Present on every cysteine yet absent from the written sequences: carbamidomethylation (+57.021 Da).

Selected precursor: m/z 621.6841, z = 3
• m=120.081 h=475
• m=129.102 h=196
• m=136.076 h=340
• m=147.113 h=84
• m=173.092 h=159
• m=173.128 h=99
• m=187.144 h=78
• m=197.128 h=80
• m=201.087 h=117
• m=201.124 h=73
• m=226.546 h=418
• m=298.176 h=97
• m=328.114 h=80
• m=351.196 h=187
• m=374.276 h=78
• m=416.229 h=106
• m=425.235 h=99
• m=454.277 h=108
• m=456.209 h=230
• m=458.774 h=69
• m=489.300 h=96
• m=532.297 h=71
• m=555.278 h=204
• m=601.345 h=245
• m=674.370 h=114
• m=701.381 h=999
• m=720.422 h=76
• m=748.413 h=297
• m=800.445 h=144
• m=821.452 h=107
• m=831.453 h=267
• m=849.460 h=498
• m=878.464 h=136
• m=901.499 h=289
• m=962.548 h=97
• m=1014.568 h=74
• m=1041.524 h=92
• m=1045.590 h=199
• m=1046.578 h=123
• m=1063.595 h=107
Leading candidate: RPTVFFTITVPDDKVK
Certainty: confident
Alternative assignments: -
Modifications: none
Molecular formula: C87H139N21O24
Calculated mass: 1862.0302 Da
Precursor error: +0.2 ppm
Explained intensity: 78%
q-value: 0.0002
Fragment assignments:
* 120.081 = imm(F)
* 129.102 = y1-H2O
* 147.113 = y1
* 173.128 = TV-CO internal
* 197.128 = VP internal
* 201.124 = TV internal
* 298.176 = PTV internal
* 328.114 = PDD internal
* 351.196 = y6++
* 374.276 = y3
* 416.229 = b7-H2O++
* 425.235 = b7++
* 454.277 = b4
* 456.209 = PDDK internal
* 489.300 = y4
* 532.297 = b9++
* 555.278 = PDDKV internal
* 601.345 = b5
* 701.381 = y6
* 720.422 = a6
* 748.413 = b6
* 800.445 = y7
* 831.453 = b7-H2O
* 849.460 = b7
* 901.499 = y8
* 962.548 = b8
* 1014.568 = y9
* 1045.590 = b9-H2O
* 1046.578 = b9-NH3
* 1063.595 = b9

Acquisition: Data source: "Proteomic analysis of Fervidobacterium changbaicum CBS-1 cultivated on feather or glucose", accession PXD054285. Taxonomy: Fervidobacterium changbaicum. Digested with trypsin. These spectra were measured on Orbitrap Exploris 480.